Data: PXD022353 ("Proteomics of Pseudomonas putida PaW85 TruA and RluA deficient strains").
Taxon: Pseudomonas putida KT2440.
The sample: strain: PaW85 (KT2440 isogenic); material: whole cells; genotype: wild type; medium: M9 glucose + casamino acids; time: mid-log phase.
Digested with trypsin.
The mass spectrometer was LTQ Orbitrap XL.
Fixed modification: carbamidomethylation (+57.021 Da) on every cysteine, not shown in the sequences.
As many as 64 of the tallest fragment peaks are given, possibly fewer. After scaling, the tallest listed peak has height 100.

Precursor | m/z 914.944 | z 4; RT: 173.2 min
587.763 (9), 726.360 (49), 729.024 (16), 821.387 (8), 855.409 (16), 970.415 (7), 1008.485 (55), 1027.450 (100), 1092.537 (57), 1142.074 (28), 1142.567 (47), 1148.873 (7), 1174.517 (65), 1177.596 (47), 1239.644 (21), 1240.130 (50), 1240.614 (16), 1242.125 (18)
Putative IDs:
  VLAAM[Oxidation]FADDRHFAHHPALPAVAQFGDEGAANHTR - 0.45
  VLGAMFNDEKYFAHHAALPAVAQFGDEGAANHTR with an M+1 precursor - 0.15
Different peptides fit this precursor.
Observed mass: 3655.747 Da
Ion assignments under the best match: {"y11++": 587.76, "y7": 726.36, "b20+++": 729.02, "y8": 855.41, "y9": 970.42, "y10": 1027.45, "b21++": 1142.57, "y32+++": 1148.87, "y11": 1174.52, "b23++": 1242.13}